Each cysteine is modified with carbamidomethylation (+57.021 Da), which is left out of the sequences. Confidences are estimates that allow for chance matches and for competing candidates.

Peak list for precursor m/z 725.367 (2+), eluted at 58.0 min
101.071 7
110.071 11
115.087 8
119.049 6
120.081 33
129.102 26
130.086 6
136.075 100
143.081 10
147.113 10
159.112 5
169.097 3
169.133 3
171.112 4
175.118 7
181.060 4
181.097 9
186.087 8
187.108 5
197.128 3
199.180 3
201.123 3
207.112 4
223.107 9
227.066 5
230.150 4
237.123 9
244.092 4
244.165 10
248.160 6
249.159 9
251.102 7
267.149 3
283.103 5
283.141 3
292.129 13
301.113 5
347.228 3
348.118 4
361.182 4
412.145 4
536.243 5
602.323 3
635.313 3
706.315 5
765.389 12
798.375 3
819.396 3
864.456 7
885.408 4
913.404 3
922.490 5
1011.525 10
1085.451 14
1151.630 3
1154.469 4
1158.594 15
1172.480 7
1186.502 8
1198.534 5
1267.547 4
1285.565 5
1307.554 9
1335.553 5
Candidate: YQFFVYLQEGR
Confidence in the match: high
Other possibilities: nothing close
Calculated mass: 1448.7089 Da | Matched intensity: 40% | Backbone bonds with an ion: 7 of 10 | Measured neutral mass: 1448.719 Da | Order taken from the database: Y1-Q2, L7-Q8, E9-G10
Fragment ions:
101.071: imm. Q
120.081: imm. F
136.075: imm. Y
175.118: y1
292.129: b2
361.182: y3
602.323: y5
635.313: y10-NH3 2+
765.389: y6
864.456: y7
1011.525: y8
1158.594: y9

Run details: Enzyme: trypsin. MS used: Q Exactive HF-X.